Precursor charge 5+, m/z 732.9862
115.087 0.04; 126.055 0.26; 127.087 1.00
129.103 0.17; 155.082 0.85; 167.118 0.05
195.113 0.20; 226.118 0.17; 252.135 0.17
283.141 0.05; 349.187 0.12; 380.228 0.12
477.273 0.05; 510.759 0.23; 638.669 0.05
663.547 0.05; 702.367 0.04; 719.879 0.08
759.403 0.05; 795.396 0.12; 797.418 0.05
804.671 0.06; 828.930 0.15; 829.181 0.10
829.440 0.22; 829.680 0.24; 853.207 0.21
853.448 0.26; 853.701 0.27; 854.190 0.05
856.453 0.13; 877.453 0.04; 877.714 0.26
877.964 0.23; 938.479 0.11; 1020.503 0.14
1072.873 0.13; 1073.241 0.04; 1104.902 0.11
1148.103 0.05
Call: GPPPPPGKPQGPPPQGGNKPQGPPPPGKPQGPPPQGDK
Conf.: 60%
Runners-up: none of these [40%]
Measured neutral mass: 3659.895 Da
Peak identities:
m/z 795.396: y8
m/z 1020.503: y10 +PQ
m/z 510.759: y10++
m/z 797.418: y16++
m/z 938.479: y19++ +PQG
m/z 1104.902: y34+++
m/z 155.082: b2 +GP
m/z 252.135: b3 +P
m/z 349.187: b4 +P
m/z 477.273: b10++
m/z 829.440: b18++
m/z 129.103: y1-H2O
m/z 127.087: a2
m/z 167.118: internal-PP-CO
m/z 195.113: internal-PP
m/z 226.118: internal-PQ
m/z 283.141: internal-PQG
m/z 380.228: internal-PPGK

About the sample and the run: The biological material was derived from Homo sapiens. Experimental condition: run type: fraction series; material: post-mortem brain tissue; clinical group: dementia; fraction: ERLIC fraction 01. Fragmentation mode: HCD.